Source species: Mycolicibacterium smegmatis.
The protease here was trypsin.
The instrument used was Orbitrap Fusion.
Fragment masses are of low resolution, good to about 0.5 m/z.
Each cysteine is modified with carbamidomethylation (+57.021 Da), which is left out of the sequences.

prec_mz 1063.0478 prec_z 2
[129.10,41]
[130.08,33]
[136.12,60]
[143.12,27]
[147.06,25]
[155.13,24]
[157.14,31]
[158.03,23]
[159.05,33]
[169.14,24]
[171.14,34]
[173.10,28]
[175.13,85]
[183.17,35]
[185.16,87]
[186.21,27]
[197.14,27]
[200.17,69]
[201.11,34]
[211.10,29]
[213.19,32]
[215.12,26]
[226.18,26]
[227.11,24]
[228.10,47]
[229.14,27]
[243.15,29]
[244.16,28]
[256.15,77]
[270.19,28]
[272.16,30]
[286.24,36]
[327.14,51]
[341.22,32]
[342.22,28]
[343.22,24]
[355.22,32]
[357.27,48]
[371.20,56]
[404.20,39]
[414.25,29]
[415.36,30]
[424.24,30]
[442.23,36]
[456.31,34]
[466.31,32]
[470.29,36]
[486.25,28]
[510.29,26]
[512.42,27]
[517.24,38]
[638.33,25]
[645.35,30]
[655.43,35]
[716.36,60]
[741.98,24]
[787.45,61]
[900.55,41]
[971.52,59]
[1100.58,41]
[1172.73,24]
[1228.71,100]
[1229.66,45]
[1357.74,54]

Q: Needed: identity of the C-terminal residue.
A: R, that is, arginine.

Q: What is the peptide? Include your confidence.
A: IAAVDLNAEGAEALAAQLGGDR
Confidence: very high, 99%

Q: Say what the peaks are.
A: 157.14 is a2 or y1-H2O; 175.13 is y1; 185.16 is b2; 228.10 is a3; 256.15 is b3; 272.16 is y2-H2O; 355.22 is b4; 404.20 is y4; 442.23 is a5; 470.29 is b5; 517.24 is y5; 645.35 is y6; 716.36 is y7; 787.45 is y8; 900.55 is y9; 971.52 is y10; 1100.58 is y11; 1228.71 is y13; 1229.66 is y13 iso1; 1357.74 is y14

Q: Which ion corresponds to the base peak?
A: The ion at m/z 1228.71 is y13, corresponding to the last 13 residues (GAEALAAQLGGDR), charge 1+.

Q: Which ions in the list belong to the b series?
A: b2, b3, b4 and b5.

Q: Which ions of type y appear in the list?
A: y1, y4, y5, y6, y7, y8, y9, y10, y11, y13 and y14.

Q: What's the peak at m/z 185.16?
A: The ion at m/z 185.16 is b2, corresponding to the first 2 residues (IA), charge 1+.